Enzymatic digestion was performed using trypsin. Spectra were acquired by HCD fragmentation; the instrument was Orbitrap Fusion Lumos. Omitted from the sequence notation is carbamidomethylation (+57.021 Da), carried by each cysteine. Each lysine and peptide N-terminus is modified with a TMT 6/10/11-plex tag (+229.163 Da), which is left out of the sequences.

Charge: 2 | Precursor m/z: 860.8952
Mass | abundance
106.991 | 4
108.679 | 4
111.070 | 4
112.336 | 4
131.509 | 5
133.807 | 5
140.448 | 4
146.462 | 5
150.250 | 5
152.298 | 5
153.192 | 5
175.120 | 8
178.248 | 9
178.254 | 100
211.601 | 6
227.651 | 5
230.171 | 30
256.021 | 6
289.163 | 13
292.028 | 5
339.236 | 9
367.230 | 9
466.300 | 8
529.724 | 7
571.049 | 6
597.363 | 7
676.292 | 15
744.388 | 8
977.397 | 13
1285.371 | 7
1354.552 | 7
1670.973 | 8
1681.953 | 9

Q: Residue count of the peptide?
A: Peptide length = 11 residues.

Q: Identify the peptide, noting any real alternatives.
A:
1. HVYDWDEEENR [secure, 99%]

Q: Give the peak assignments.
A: y1+ at 175.120, y2+ at 289.163, y5+ at 676.292, y7+ at 977.397, y10+ at 1354.552, b1+ at 367.230, b2+ at 466.300, b4+ at 744.388, a1+ at 339.236, whole tag at 230.171

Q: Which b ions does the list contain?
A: b1, b2 and b4.

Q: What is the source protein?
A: Ferredoxin-like protein (Dhaf_2773, B8FX78), residues 43 to 53.

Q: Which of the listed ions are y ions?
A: y1, y2, y5, y7 and y10.

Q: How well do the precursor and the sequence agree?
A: The calculated m/z equals 860.8919; accordingly, the error equals +3.9 ppm.